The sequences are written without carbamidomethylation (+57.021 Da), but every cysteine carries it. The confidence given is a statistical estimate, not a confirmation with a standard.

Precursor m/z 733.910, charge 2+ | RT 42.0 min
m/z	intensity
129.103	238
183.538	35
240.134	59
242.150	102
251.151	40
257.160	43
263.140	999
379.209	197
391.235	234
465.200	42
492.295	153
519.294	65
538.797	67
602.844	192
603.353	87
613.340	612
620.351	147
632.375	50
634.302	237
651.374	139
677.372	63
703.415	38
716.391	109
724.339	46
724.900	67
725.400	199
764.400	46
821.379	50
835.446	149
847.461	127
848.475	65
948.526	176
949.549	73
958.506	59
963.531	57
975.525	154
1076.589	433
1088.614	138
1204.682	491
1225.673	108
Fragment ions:
ion	m/z
y2	263.140
y3	391.235
y4	519.294
y5	632.375
y6	703.415
y8	847.461
y9	975.525
y10	1088.614
y11	1225.673
y11++	613.340
b2	242.150
b3	379.209
b4	492.295
b5	620.351
b6	677.372
b7	764.400
b8	835.446
b9	948.526
b10	1076.589
b10++	538.797
b11	1204.682
b11++	602.844
b12++	651.374
y9-NH3	958.506
precursor-H2O++	724.900
precursor-NH3++	725.400
int HL	251.151
int QK	257.160
Ranked matches:
1) LQHLQGSALQKPF (99%)
Elemental formula: C67H107N19O18 | Theoretical neutral mass: 1465.8041 Da | Bonds covered: 11 of 12 | Neutral mass: 1465.805 Da | Order taken from the database: L1-Q2

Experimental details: The analysed material came from Homo sapiens. Precursor fragmentation: HCD.